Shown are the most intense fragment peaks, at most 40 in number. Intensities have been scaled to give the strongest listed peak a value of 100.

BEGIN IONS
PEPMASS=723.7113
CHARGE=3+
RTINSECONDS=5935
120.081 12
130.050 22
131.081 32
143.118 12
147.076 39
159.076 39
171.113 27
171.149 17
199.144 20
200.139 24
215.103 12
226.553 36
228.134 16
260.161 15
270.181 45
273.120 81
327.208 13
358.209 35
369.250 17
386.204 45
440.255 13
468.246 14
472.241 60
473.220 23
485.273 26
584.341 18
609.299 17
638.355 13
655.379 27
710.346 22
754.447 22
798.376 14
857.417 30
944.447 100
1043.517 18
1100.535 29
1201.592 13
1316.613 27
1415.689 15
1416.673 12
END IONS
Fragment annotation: y8 at 944.45; b3 at 273.12; y4 at 472.24; internal-VVA at 270.18; b4 at 386.20; b2 at 159.08; y1 at 147.08; a4 at 358.21; a2 at 131.08; y7 at 857.42; y10 at 1100.54; y12 at 1316.61; internal-VA at 171.11; b7 at 655.38; b5 at 485.27; internal-NI-CO at 200.14; y1-NH3 at 130.05; y6 at 710.35; b8 at 754.45; internal-VV at 199.14; y9 at 1043.52; b6 at 584.34; y5 at 609.30; internal-VV-CO at 171.15; internal-VVAV at 369.25; internal-NI at 228.13; y13 at 1415.69; y2 at 260.16; b5-NH3 at 468.25; y11 at 1201.59; b7-NH3 at 638.36; internal-VA-CO at 143.12; imm(F) at 120.08; internal-VD at 215.10
Proposed sequence: SANIVVAVVDTGVSFTHPDLQ - 99%
Molecular formula: C96H153N25O32; Theoretical neutral mass: 2168.1113 Da; Matched intensity: 90%; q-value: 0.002; From protein: S8 family serine peptidase (NA23_05775, A0AAI8CLQ9); Position in protein: 145-165; Species: Fervidobacterium islandicum; Neutral mass: 2168.112 Da; Termini: one end was not made by the enzyme; Stretches of unproven order: S1-A2, P18-D19

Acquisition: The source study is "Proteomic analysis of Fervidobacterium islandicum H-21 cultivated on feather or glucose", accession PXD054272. The sample derives from Fervidobacterium islandicum. Conditions of this sample: strain: H-21; genome: CP126499. The digestion used trypsin. Instrument for these spectra: Orbitrap Exploris 480.